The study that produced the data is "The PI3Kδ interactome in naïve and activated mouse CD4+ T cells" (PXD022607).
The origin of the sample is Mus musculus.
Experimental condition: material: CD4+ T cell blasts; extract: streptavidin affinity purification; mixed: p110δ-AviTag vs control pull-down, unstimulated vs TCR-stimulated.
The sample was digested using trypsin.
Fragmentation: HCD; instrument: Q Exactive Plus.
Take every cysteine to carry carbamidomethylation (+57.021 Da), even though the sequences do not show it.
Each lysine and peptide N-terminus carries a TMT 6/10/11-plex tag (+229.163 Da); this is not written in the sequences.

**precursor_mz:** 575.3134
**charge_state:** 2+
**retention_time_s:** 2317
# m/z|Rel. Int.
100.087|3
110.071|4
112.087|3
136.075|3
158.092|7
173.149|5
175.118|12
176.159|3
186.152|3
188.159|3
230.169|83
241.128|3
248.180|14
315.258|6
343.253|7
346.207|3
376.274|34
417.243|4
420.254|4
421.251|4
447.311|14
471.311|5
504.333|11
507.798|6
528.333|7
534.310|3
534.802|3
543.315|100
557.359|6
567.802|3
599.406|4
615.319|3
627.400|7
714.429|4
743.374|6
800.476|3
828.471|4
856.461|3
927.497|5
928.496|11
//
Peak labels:
175.118  y1 +R
343.253  b1 +L
471.311  b2 +Q
528.333  b3 +G
627.400  b4 +V
714.429  b5 +S
828.471  b6 +N
158.092  y1-17
615.319  y6-64
743.374  y7-64
315.258  a1
599.406  a4
800.476  a6
543.315  precursor-64(2+)
112.087  immonium R-17
230.169  tag ion
Peptide matches:
#1 LQGVSNM(+15.99)R, probability 90%
Chemical formula: C44[13C]4H85N14[15N]O15S
Matched intensity: 63%
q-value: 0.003
Source protein: Rapamycin-insensitive companion of mTOR (Rictor, Q6QI06)
Residues: 48-55
Residues the ladder does not order: none